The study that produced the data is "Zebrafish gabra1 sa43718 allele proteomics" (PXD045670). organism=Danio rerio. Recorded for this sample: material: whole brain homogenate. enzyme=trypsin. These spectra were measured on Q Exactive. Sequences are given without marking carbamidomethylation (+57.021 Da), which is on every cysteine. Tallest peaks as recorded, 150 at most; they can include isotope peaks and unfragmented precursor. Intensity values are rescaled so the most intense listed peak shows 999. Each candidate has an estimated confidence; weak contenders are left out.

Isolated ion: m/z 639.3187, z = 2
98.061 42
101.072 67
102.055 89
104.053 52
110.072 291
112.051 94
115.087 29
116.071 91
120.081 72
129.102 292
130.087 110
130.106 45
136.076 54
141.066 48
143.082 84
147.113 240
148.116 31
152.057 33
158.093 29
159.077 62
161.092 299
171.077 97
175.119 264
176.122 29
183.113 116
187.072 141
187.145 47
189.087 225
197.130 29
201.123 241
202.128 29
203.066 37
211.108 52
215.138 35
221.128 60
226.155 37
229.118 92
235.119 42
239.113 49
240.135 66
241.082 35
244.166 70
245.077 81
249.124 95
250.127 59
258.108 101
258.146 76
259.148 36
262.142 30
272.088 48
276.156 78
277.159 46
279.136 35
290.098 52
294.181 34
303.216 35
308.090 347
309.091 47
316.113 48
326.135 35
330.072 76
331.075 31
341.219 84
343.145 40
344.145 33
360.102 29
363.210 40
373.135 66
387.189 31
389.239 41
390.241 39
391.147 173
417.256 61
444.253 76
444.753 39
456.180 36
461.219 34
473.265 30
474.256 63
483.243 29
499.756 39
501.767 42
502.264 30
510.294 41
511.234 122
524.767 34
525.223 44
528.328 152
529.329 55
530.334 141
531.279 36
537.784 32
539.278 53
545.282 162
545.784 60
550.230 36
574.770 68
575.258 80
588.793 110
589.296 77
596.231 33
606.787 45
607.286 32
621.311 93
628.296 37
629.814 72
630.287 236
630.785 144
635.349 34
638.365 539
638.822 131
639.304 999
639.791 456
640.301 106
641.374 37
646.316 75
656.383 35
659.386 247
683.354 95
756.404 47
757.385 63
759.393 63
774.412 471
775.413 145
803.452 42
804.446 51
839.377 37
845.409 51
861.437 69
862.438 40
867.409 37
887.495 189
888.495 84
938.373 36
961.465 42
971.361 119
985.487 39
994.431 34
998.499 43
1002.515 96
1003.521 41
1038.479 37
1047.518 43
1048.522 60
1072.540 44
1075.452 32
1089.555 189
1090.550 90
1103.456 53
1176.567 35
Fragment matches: 102.055 [imm. E], 129.102 [y1-H2O], 130.087 [y1-NH3], 130.106 [y1-H2O M+1], 147.113 [y1], 148.116 [y1 M+1], 161.092 [a2], 171.077 [b2-H2O], 189.087 [b2], 258.108 [b3-H2O], 272.088 [internal SSD-H2O], 290.098 [internal SSD], 303.216 [y2], 344.145 [internal DID], 373.135 [b4-H2O], 391.147 [b4], 417.256 [y3], 444.253 [y7²⁺], 444.753 [y7²⁺ M+1], 501.767 [y8²⁺], 530.334 [y4], 545.282 [y9²⁺], 545.784 [y9²⁺ M+1], 588.793 [y10²⁺], 589.296 [y10²⁺ M+1], 641.374 [y5-H2O], 659.386 [y5], 756.404 [y6-H2O], 757.385 [y6-NH3], 774.412 [y6], 775.413 [y6 M+1], 887.495 [y7], 888.495 [y7 M+1], 985.487 [y8-NH3], 1002.515 [y8], 1003.521 [y8 M+1], 1072.540 [y9-NH3], 1089.555 [y9], 1090.550 [y9 M+1]
Best hit: TSSDIDELNRK
P(correct): 0.99
Also possible: n/a
PTMs: none
Precursor error: -2.4 ppm
Share of listed intensity explained: 33%
Source protein: Laminin subunit gamma-1 (lamc1, Q1LVF0)
Protein positions: 1209-1219